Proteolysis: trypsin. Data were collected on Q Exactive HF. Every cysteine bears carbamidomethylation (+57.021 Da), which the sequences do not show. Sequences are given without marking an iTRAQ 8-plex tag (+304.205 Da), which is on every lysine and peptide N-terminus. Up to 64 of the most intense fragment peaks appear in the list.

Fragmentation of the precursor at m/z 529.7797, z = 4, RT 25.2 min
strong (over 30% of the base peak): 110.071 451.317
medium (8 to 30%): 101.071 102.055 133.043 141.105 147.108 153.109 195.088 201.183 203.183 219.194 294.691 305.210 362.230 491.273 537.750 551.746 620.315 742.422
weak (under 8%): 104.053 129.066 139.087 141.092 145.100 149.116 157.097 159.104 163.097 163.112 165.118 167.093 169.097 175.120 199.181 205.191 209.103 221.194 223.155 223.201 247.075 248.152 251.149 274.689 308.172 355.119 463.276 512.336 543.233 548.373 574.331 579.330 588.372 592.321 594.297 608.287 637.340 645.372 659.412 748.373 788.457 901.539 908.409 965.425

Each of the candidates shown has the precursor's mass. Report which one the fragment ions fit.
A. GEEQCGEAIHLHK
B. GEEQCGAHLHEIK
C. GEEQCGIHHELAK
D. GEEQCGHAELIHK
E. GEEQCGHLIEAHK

The answer is E.

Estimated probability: 0.99
Interpreted peaks:
m/z 101.071: immonium Q
m/z 102.055: immonium E
m/z 110.071: immonium H
m/z 133.043: immonium C(cam)
m/z 167.093: int(GH-CO)
m/z 195.088: int(GH)
m/z 209.103: int(AH)
m/z 223.155: int(HL-CO)
m/z 251.149: int(HL)
m/z 294.691: y2++
m/z 305.210: cleaved tag
m/z 308.172: int(GHL)
m/z 355.119: int(CGH)
m/z 362.230: b1
m/z 451.317: y1
m/z 463.276: a2
m/z 491.273: b2
m/z 543.233: b7-NH3++
m/z 551.746: b7++
m/z 588.372: y2
m/z 592.321: a3
m/z 608.287: b8++
m/z 620.315: b3
m/z 659.412: y3
m/z 748.373: b4
m/z 788.457: y4
m/z 901.539: y5
m/z 908.409: b5
m/z 965.425: b6